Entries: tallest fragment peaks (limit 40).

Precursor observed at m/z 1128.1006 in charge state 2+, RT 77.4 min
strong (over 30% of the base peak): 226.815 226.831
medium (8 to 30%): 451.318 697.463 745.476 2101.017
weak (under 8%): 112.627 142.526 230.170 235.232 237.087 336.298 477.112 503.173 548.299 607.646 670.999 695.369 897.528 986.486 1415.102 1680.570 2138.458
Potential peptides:
1) [TMTpro]-QDFQYSEGVAEFVK[TMTpro] (confidence 0.90)
Molecular formula: C91[13C]14H157N19[15N]4O31
Calculated mass: 2254.1767 Da
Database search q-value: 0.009
Measured neutral mass: 2254.187 Da
Peak assignments:
m/z 451.318: y1
m/z 548.299: b2
m/z 695.369: b3
m/z 697.463: y3
m/z 897.528: y5
m/z 986.486: b5

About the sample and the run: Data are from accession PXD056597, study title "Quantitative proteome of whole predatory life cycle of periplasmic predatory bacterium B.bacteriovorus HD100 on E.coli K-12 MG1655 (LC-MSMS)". Organism: Bdellovibrio bacteriovorus HD100. The sample: strain: HD100 and K-12 MG1655; material: cell pellet; genotype: wild type; medium: Ca/HEPES buffer. Enzymatic digestion was performed using trypsin. MS used: Orbitrap Fusion Lumos.